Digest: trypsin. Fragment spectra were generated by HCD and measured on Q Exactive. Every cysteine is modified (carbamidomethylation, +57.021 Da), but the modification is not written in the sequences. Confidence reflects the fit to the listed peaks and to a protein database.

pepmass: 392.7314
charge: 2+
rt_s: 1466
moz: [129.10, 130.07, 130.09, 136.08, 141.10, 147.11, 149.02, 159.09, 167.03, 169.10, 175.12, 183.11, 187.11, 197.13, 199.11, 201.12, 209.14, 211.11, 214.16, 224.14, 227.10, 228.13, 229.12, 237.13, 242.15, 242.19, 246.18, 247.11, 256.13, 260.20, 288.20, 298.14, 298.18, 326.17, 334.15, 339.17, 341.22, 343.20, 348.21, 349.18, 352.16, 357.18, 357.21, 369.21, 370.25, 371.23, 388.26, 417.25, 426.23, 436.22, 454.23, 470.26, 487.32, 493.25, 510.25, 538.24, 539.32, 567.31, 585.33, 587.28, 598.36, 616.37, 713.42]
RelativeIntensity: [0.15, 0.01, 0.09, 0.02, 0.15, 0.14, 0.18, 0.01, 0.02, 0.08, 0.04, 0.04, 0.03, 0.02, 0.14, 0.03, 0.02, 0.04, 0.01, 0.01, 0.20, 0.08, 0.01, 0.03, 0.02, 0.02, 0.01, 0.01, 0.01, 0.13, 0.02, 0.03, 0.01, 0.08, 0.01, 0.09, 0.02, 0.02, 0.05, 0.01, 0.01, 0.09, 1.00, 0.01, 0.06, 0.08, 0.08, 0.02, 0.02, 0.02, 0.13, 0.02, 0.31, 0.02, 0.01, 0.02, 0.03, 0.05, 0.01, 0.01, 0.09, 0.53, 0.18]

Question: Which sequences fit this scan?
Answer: APEVQLK (99%)

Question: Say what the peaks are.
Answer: 129.10 [y1-H2O], 130.09 [y1-NH3], 141.10 [a2], 147.11 [y1], 169.10 [b2], 199.11 [internal-PE-CO], 201.12 [internal-EV-CO], 211.11 [internal-EV-H2O], 214.16 [internal-QL-CO], 227.10 [internal-PE], 228.13 [internal-VQ], 229.12 [internal-EV], 242.15 [internal-QL], 242.19 [y2-H2O], 260.20 [y2], 298.14 [b3], 326.17 [internal-PEV], 339.17 [internal-EVQ-H2O], 341.22 [internal-VQL], 348.21 [y6-H2O++], 357.18 [internal-EVQ], 357.21 [y6++], 370.25 [y3-H2O], 371.23 [y3-NH3], 388.26 [y3], 454.23 [internal-PEVQ], 470.26 [internal-EVQL], 487.32 [y4], 567.31 [internal-PEVQL], 598.36 [y5-H2O], 616.37 [y5], 713.42 [y6]

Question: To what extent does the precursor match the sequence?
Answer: Since the calculated m/z is 392.7318, the error works out to -1.0 ppm.